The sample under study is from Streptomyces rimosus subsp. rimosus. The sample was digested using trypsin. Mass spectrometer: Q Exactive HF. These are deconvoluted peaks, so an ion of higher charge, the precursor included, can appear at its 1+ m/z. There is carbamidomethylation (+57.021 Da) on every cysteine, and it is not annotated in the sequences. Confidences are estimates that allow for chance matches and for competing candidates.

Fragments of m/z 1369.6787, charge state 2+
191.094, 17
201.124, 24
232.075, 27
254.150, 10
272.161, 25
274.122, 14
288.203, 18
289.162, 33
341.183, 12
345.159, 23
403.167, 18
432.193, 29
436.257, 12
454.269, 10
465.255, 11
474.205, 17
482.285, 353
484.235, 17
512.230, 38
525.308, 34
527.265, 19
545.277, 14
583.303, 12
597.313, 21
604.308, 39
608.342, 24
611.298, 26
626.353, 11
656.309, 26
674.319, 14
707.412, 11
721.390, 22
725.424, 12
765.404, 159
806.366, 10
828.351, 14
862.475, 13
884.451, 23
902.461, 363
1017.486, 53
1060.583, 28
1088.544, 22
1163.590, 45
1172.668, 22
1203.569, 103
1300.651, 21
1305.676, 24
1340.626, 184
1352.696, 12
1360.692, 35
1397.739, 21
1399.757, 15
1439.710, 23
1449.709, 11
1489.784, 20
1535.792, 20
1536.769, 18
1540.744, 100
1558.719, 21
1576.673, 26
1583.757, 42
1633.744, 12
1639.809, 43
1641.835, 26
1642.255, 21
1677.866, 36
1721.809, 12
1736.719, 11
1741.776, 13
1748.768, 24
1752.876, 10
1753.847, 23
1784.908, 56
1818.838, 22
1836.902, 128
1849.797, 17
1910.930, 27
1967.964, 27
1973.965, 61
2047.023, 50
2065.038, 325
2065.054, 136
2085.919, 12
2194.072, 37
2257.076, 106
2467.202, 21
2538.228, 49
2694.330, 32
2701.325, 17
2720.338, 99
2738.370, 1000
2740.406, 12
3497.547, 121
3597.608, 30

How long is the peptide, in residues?
Number of residues: 25.

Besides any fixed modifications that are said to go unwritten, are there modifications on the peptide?
Nope.

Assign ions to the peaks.
b(2)	201.124
internal AC	232.075
b(3)-H2O	254.150
b(3)	272.161
internal CL	274.122
y(2)	288.203
internal ACL	345.159
internal CLE	403.167
b(4)	432.193
y(4)-NH3	465.255
internal ACLE	474.205
y(4)	482.285
internal PGGTLV	525.308
b(5)-H2O	527.265
b(5)	545.277
y(5)	597.313
b(6)-H2O	656.309
b(6)	674.319
y(7)	765.404
y(8)-H2O	884.451
y(8)	902.461
y(9)	1017.486
y(20)-H2O++	1088.544
y(10)	1203.569
y(11)	1340.626
y(12)	1439.710
b(15)	1535.792
y(13)	1540.744
y(14)	1639.809
b(17)	1836.902
b(18)	1973.965
y(19)-H2O	2047.023
y(19)	2065.038
y(20)	2194.072
b(21)	2257.076
y(22)	2467.202
y(23)	2538.228
parent	2738.370

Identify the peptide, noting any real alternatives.
* TVACLEPGGTLVTVHWDHPADGHLR - confident

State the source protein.
Trans-aconitate 2-methyltransferase (tam1, A0ABY3YT96), residues 143 to 167.